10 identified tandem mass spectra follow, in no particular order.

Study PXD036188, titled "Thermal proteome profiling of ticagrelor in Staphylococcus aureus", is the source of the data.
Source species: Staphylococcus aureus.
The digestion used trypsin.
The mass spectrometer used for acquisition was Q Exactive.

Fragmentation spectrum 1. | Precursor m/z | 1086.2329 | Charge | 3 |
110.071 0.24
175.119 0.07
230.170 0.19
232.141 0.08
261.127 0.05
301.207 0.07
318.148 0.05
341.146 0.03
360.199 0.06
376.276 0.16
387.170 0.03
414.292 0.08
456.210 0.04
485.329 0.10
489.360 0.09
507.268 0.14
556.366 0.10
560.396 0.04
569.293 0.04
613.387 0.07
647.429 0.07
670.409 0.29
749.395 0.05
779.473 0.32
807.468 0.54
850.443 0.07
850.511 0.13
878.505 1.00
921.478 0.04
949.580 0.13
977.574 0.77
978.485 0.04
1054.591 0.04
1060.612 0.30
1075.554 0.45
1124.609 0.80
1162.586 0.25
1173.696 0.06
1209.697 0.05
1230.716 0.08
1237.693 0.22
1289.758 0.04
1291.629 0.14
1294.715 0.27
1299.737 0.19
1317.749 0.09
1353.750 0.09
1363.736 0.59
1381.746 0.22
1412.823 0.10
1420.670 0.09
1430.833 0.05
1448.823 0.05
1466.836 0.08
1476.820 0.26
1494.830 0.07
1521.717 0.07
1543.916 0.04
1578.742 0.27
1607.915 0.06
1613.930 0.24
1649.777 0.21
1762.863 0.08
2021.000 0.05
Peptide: (tmt)-ALAAGGHAVM(ox)LGSLLAGTEESPGATEIFQGR, 99%
Assignments: y1+ = 175.12, y2+ = 232.14, y3+ = 360.20, y4+ = 507.27, y6+ = 749.40, y7+ = 850.44, y8+ = 921.48, y10+ = 1075.55, y11+ = 1162.59, y12+ = 1291.63, y13+ = 1420.67, y14+ = 1521.72, y15+ = 1578.74, y16+ = 1649.78, y17+ = 1762.86, b1+ = 301.21, b2+ = 414.29, b3+ = 485.33, b4+ = 556.37, b5+ = 613.39, b6+ = 670.41, b7+ = 807.47, b8+ = 878.51, b9+ = 977.57, b10+ = 1124.61, b11+ = 1237.69, b12+ = 1294.72, b13+ = 1381.75, b14+ = 1494.83, b15+ = 1607.92, b10-CH4SO+ = 1060.61, b11-CH4SO+ = 1173.70, b12-CH4SO+ = 1230.72, b13-CH4SO+ = 1317.75, b13-H2O+ = 1363.74, b14-CH4SO+ = 1430.83, b14-H2O+ = 1476.82, b15-CH4SO+ = 1543.92, a7+ = 779.47, a8+ = 850.51, a9+ = 949.58, a11+ = 1209.70, a13+ = 1353.75, a14+ = 1466.84, internal M(ox)L = 261.13, internal AVM(ox) = 318.15, internal PGATE = 456.21, internal PGATEI = 569.29, Imm-H = 110.07, tag ion = 230.17

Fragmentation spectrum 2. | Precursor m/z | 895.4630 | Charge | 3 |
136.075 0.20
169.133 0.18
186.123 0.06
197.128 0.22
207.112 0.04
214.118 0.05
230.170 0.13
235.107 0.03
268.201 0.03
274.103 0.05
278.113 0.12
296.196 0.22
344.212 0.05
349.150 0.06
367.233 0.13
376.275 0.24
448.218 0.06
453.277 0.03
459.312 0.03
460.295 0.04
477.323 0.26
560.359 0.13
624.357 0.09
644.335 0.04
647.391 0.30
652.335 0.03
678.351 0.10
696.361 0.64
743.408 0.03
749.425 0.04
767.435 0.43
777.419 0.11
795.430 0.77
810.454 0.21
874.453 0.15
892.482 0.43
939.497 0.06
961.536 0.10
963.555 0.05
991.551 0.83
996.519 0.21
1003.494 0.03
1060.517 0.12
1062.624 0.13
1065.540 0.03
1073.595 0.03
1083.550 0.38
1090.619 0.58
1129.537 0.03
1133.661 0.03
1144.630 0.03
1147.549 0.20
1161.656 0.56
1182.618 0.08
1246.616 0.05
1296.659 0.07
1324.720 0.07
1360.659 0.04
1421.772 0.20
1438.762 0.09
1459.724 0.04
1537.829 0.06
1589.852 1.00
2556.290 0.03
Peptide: (tmt)-NHTNVPVVAYNVSGEYSM(ox)TK(tmt), 99%
Assignments: y1+ = 376.28, y2+ = 477.32, y3+ = 624.36, y5+ = 874.45, y6+ = 1003.49, y7+ = 1060.52, y8+ = 1147.55, y9+ = 1246.62, y10+ = 1360.66, b1+ = 344.21, b4+ = 696.36, b5+ = 795.43, b6+ = 892.48, b7+ = 991.55, b8+ = 1090.62, b9+ = 1161.66, b10+ = 1324.72, b11+ = 1438.76, b12+ = 1537.83, y2-H2O+ = 459.31, y2-NH3+ = 460.30, y3-CH4SO+ = 560.36, y4-CH4SO+ = 647.39, y5-CH4SO+ = 810.45, y6-CH4SO+ = 939.50, y7-CH4SO+ = 996.52, y8-CH4SO+ = 1083.55, y8-H2O+ = 1129.54, y9-CH4SO+ = 1182.62, y10-CH4SO+ = 1296.66, y11-CH4SO+ = 1459.72, b4-H2O+ = 678.35, b5-H2O+ = 777.42, b8-NH3+ = 1073.60, b9-NH3+ = 1144.63, a2+ = 453.28, a5+ = 767.44, a7+ = 963.56, a8+ = 1062.62, a9+ = 1133.66, internal VP-CO = 169.13, internal NV-CO = 186.12, internal VP = 197.13, internal AY-CO = 207.11, internal NV = 214.12, internal AY = 235.11, internal SGE = 274.10, internal YN = 278.11, internal VPV = 296.20, internal AYN = 349.15, internal PVVA = 367.23, internal VAYN = 448.22, internal PVVAYN = 644.34, Imm-Y = 136.08, tag ion = 230.17

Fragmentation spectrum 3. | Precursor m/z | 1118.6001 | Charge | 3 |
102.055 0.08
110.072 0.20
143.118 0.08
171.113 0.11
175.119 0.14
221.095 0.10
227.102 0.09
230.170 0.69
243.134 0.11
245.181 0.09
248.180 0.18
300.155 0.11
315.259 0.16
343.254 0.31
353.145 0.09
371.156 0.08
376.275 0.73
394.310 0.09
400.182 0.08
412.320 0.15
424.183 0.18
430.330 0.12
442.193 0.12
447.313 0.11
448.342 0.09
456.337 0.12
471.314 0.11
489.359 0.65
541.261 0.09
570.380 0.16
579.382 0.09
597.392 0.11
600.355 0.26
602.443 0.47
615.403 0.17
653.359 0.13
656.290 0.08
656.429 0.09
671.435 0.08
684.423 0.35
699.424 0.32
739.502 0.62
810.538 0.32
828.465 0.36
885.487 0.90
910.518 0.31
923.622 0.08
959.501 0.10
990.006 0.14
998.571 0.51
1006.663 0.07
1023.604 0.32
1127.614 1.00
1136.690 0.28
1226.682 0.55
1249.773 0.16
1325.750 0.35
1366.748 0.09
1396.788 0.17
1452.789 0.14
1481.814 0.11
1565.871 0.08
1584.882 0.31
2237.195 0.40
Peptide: (tmt)-IQEVEGLEVVAVNDLTDDDM(ox)LAHLLK(tmt), 99%
Assignments: y1+ = 376.28, y2+ = 489.36, y2++ = 245.18, y3+ = 602.44, y4+ = 739.50, y5+ = 810.54, y6+ = 923.62, b1+ = 343.25, b2+ = 471.31, b3+ = 600.36, b4+ = 699.42, b5+ = 828.47, b6+ = 885.49, b7+ = 998.57, b8+ = 1127.61, b9+ = 1226.68, b10+ = 1325.75, b11+ = 1396.79, y7-CH4SO+ = 1006.66, y11-CH4SO+ = 1452.79, y12-CH4SO+ = 1565.87, a1+ = 315.26, internal GL-CO = 143.12, internal GL = 171.11, internal LE = 243.13, internal EGL = 300.16, internal AVND = 400.18, Imm-E = 102.06, Imm-H = 110.07, tag ion = 230.17

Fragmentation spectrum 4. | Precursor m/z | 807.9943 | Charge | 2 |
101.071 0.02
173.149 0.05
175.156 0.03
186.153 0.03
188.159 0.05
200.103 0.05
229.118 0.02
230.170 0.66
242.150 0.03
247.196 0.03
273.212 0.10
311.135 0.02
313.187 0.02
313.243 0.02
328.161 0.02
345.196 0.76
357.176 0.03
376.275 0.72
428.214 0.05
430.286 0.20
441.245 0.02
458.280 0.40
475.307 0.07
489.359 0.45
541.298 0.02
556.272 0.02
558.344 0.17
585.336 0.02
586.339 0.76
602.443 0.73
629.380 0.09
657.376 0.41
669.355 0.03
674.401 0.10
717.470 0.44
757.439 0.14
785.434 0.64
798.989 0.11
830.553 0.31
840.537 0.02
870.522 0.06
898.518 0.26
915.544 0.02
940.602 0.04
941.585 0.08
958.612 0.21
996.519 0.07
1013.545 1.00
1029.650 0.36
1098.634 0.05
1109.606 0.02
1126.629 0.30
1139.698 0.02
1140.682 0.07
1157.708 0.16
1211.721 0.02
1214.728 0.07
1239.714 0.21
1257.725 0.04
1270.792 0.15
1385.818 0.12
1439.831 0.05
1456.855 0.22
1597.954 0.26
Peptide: (tmt)-DLQAQIDILK(tmt), 99%
Assignments: y1+ = 376.28, y2+ = 489.36, y3+ = 602.44, y4+ = 717.47, y5+ = 830.55, y6+ = 958.61, y7+ = 1029.65, y8+ = 1157.71, y9+ = 1270.79, b1+ = 345.20, b2+ = 458.28, b3+ = 586.34, b4+ = 657.38, b5+ = 785.43, b6+ = 898.52, b7+ = 1013.55, b8+ = 1126.63, b9+ = 1239.71, y6-H2O+ = 940.60, y6-NH3+ = 941.59, y8-H2O+ = 1139.70, y8-NH3+ = 1140.68, b7-NH3+ = 996.52, b8-NH3+ = 1109.61, a2+ = 430.29, a3+ = 558.34, a4+ = 629.38, a5+ = 757.44, a6+ = 870.52, a8+ = 1098.63, a9+ = 1211.72, prec-H2O++ = 798.99, internal QA = 200.10, internal ID = 229.12, internal LQ = 242.15, internal LQA = 313.19, internal QAQ = 328.16, internal QID = 357.18, internal AQID = 428.21, internal LQAQ = 441.25, Imm-Q = 101.07, tag ion = 230.17

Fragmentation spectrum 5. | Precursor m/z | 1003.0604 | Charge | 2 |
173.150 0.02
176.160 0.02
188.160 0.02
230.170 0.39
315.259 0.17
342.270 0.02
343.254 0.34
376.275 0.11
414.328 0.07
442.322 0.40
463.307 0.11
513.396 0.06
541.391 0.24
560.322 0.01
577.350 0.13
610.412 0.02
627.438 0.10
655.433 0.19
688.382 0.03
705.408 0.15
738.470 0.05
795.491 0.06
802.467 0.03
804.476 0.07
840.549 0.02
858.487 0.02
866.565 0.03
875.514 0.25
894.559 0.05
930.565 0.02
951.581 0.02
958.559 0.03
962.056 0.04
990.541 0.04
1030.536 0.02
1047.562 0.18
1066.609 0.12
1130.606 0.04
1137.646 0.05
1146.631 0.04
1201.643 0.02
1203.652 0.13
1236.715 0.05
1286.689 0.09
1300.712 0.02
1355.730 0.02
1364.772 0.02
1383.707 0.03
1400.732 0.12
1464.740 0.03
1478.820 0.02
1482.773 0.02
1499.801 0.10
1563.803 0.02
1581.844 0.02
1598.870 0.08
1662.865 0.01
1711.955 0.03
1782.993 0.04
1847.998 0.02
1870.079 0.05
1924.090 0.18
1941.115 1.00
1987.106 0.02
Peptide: (tmt)-IVVNM(ox)GVGDAVQNSK(tmt), 99%
Assignments: y1+ = 376.28, y2+ = 463.31, y3+ = 577.35, y4+ = 705.41, y5+ = 804.48, y6+ = 875.51, y7+ = 990.54, y8+ = 1047.56, y9+ = 1146.63, y10+ = 1203.65, y12+ = 1464.74, y13+ = 1563.80, y14+ = 1662.87, b1+ = 343.25, b2+ = 442.32, b3+ = 541.39, b4+ = 655.43, b5+ = 802.47, b7+ = 958.56, b9+ = 1130.61, b10+ = 1201.64, b11+ = 1300.71, y3-NH3+ = 560.32, y4-NH3+ = 688.38, y6-NH3+ = 858.49, y8-NH3+ = 1030.54, y11-CH4SO+ = 1286.69, y12-CH4SO+ = 1400.73, y13-CH4SO+ = 1499.80, y14-CH4SO+ = 1598.87, b5-CH4SO+ = 738.47, b6-CH4SO+ = 795.49, b7-CH4SO+ = 894.56, b8-CH4SO+ = 951.58, b9-CH4SO+ = 1066.61, b10-CH4SO+ = 1137.65, b11-CH4SO+ = 1236.72, b12-CH4SO+ = 1364.77, b13-CH4SO+ = 1478.82, a1+ = 315.26, a2+ = 414.33, a3+ = 513.40, a4+ = 627.44, a7+ = 930.57, tag ion = 230.17

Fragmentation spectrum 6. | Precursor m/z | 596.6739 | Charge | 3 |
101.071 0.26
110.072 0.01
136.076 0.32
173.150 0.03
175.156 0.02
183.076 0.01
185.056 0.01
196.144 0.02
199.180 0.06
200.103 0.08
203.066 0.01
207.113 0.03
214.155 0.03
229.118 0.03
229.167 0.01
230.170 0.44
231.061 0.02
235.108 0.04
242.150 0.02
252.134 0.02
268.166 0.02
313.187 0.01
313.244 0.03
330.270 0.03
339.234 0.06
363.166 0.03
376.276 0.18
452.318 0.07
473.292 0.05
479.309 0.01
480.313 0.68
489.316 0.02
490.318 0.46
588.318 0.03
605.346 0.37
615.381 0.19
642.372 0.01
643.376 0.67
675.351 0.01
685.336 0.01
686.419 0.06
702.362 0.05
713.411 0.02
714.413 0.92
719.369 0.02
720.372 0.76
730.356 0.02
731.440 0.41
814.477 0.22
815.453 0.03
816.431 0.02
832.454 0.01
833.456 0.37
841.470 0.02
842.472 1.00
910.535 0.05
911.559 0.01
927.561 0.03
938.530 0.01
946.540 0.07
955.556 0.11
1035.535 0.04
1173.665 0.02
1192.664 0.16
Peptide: (tmt)-HIYAQIIDDNK(tmt), 99%
Assignments: y1+ = 376.28, y2+ = 490.32, y3+ = 605.35, y4+ = 720.37, y5+ = 833.46, y6+ = 946.54, b2+ = 480.31, b3+ = 643.38, b4+ = 714.41, b5+ = 842.47, b6+ = 955.56, y2-NH3+ = 473.29, y3-NH3+ = 588.32, y4-H2O+ = 702.36, y5-H2O+ = 815.45, y5-NH3+ = 816.43, b3-H2O++ = 313.19, b6-NH3+ = 938.53, a1+ = 339.23, a2+ = 452.32, a3+ = 615.38, a4+ = 686.42, a5+ = 814.48, a6+ = 927.56, internal AQ = 200.10, internal DD-CO = 203.07, internal YA-CO = 207.11, internal QI-CO = 214.16, internal ID = 229.12, internal DD = 231.06, internal YA = 235.11, internal QI = 242.15, internal YAQ = 363.17, Imm-Q = 101.07, Imm-H = 110.07, Imm-Y = 136.08, tag ion = 230.17

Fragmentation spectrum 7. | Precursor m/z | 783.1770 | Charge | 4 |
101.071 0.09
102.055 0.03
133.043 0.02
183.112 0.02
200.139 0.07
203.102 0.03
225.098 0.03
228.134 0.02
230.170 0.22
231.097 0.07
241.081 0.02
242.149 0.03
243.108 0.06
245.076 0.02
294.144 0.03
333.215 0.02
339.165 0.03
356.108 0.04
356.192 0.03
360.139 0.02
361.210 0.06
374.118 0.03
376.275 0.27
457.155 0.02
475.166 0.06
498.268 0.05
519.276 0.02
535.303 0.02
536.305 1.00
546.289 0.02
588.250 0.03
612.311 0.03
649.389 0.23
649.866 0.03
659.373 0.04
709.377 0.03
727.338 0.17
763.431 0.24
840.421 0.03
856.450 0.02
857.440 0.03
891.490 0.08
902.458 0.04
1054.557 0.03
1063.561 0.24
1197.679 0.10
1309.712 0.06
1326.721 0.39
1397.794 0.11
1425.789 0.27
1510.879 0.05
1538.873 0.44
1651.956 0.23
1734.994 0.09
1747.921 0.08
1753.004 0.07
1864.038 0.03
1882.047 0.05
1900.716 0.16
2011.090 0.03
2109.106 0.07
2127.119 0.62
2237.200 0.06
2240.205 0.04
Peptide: (tmt)-MHNDLK(tmt)EVLLTEEDIQNIC(cam)K(tmt), 99%
Assignments: y1+ = 376.28, y2+ = 536.31, y3+ = 649.39, y4+ = 763.43, y5+ = 891.49, b1+ = 361.21, b2+ = 498.27, b3+ = 612.31, b4+ = 727.34, b5+ = 840.42, b6+ = 1197.68, b7+ = 1326.72, b8+ = 1425.79, b9+ = 1538.87, b10+ = 1651.96, b11+ = 1753.00, b12+ = 1882.05, b13+ = 2011.09, b14++ = 1063.56, b14+++ = 709.38, y2-NH3+ = 519.28, b11-H2O+ = 1734.99, b12-H2O+ = 1864.04, b14-NH3+ = 2109.11, b14-H2O++ = 1054.56, a1+ = 333.22, a8+ = 1397.79, a9+ = 1510.88, internal NI-CO = 200.14, internal TE-CO = 203.10, internal NI = 228.13, internal TE = 231.10, internal IQ = 242.15, internal QN = 243.11, internal ED = 245.08, internal EED-H2O = 356.11, internal IQN = 356.19, internal TEE = 360.14, internal EED = 374.12, internal TEED = 475.17, Imm-Q = 101.07, Imm-E = 102.06, Imm-C(cam) = 133.04, tag ion = 230.17

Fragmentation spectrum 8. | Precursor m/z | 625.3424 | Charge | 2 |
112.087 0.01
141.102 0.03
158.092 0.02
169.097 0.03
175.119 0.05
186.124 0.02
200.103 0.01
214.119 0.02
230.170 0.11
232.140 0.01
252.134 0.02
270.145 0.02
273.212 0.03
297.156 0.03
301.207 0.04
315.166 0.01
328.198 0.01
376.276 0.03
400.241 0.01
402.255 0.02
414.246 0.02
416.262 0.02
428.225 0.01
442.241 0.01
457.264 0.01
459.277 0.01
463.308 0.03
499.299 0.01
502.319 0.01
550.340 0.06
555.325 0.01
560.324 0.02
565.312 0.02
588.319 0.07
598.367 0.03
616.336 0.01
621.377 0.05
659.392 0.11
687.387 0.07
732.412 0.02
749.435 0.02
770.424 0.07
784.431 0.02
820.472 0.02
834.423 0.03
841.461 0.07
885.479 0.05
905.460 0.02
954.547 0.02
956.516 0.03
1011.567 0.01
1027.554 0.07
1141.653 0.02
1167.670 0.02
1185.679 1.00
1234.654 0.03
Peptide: (tmt)-ATGEVM(ox)AIGR, 99%
Assignments: y1+ = 175.12, y2+ = 232.14, y4+ = 416.26, b1+ = 301.21, b2+ = 402.26, b3+ = 459.28, b4+ = 588.32, b5+ = 687.39, b6+ = 834.42, b7+ = 905.46, y1-NH3+ = 158.09, y3-NH3+ = 328.20, y5-CH4SO+ = 499.30, y6-CH4SO+ = 598.37, y8-CH4SO+ = 784.43, y9-CH4SO+ = 885.48, b6-CH4SO+ = 770.42, b7-CH4SO+ = 841.46, b8-CH4SO+ = 954.55, b9-CH4SO+ = 1011.57, a1+ = 273.21, a4+ = 560.32, a5+ = 659.39, prec-H2O++ = 616.34, Imm-R-NH3 = 112.09, tag ion = 230.17

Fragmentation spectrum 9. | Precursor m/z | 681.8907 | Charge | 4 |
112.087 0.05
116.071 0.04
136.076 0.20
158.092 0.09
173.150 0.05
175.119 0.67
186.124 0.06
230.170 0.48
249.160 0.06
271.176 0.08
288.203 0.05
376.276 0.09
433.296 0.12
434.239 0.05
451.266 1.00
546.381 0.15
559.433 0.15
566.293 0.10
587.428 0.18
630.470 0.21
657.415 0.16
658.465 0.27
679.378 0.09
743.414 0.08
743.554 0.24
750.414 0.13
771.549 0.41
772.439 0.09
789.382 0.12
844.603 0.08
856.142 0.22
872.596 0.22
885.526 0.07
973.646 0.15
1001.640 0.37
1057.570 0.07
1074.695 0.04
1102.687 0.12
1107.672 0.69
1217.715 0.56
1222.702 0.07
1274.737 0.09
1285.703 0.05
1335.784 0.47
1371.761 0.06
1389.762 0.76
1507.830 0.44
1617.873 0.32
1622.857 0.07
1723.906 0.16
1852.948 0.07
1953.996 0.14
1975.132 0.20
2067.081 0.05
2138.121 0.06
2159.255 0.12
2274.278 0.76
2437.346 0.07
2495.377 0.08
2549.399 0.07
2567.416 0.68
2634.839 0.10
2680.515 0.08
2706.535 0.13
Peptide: (tmt)-K(tmt)ALTETDGDIDK(tmt)AIDYLR, 99%
Assignments: y1+ = 175.12, y2+ = 288.20, y3+ = 451.27, y4+ = 566.29, y5+ = 679.38, y6+ = 750.41, y7+ = 1107.67, y8+ = 1222.70, y9+ = 1335.78, y11+ = 1507.83, y12+ = 1622.86, y13+ = 1723.91, y14+ = 1852.95, y15+ = 1954.00, y16+ = 2067.08, y17+ = 2138.12, b1+ = 587.43, b2+ = 658.47, b3+ = 771.55, b4+ = 872.60, b5+ = 1001.64, b6+ = 1102.69, b7+ = 1217.72, b8+ = 1274.74, b9+ = 1389.76, b11+ = 1617.87, b12+ = 1975.13, b14+ = 2159.26, b15+ = 2274.28, b16+ = 2437.35, y1-NH3+ = 158.09, y2-NH3+ = 271.18, y3-NH3+ = 434.24, b9-H2O+ = 1371.76, b10-NH3++ = 743.41, a1+ = 559.43, a2+ = 630.47, a3+ = 743.55, a4+ = 844.60, a5+ = 973.65, a6+ = 1074.70, internal IDK(tmt)A = 657.42, Imm-R-NH3 = 112.09, Imm-Y = 136.08, tag ion = 230.17

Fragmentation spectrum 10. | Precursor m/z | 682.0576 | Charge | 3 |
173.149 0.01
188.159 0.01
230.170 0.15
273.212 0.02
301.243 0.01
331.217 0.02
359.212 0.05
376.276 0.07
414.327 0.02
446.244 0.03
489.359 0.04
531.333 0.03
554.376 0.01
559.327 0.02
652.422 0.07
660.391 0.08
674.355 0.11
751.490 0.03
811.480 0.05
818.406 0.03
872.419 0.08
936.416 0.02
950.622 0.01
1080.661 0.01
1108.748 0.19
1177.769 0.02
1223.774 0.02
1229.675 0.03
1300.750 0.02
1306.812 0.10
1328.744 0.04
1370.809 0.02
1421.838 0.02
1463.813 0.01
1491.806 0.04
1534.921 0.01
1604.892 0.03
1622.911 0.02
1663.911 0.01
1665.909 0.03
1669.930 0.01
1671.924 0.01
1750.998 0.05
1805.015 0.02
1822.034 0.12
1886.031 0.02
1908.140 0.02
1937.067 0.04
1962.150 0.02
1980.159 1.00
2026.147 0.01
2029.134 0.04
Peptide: (tmt)-ESIDM(ox)DK(tmt)VYLK(tmt), 99%
Assignments: y1+ = 376.28, y2+ = 489.36, y3+ = 652.42, y4+ = 751.49, y5+ = 1108.75, y6+ = 1223.77, y7+ = 1370.81, b1+ = 359.21, b2+ = 446.24, b3+ = 559.33, b4+ = 674.36, b6+ = 936.42, y7-CH4SO+ = 1306.81, y8-CH4SO+ = 1421.84, y9-CH4SO+ = 1534.92, b6-CH4SO+ = 872.42, b7-CH4SO+ = 1229.68, b8-CH4SO+ = 1328.74, b9-CH4SO+ = 1491.81, b10-CH4SO+ = 1604.89, a1+ = 331.22, a3+ = 531.33, tag ion = 230.17